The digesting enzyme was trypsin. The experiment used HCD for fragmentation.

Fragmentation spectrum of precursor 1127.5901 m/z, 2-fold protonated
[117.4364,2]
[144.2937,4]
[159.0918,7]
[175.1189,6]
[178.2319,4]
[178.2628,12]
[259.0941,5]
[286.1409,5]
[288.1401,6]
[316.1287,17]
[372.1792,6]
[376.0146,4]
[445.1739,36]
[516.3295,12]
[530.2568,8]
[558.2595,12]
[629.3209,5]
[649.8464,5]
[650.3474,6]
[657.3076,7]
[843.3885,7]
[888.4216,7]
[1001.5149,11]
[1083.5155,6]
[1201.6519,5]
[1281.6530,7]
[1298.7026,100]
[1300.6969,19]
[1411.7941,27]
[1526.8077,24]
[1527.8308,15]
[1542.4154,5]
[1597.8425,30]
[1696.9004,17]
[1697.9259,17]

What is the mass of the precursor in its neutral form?
Mass (neutral) 2253.166 Da, computed as (m/z − 1.00728) × 2.

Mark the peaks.
175.1189: y1, 516.3295: y4, 1201.6519: y10, 1298.7026: y11, 649.8464: y11²⁺, 1411.7941: y12, 1526.8077: y13, 1597.8425: y14, 1696.9004: y15, 316.1287: b2, 445.1739: b3, 558.2595: b4, 843.3885: b7, 530.2568: a4, 259.0941: int(EE), 286.1409: int(VAD), 372.1792: int(EEI), 159.0918: imm. W, 650.3474: y11²⁺ 13C

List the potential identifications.
WEEIVADLPSLLQEDNKVR (prob. 0.99)

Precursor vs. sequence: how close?
A theoretical m/z of 1127.5893 puts the error at +0.7 ppm.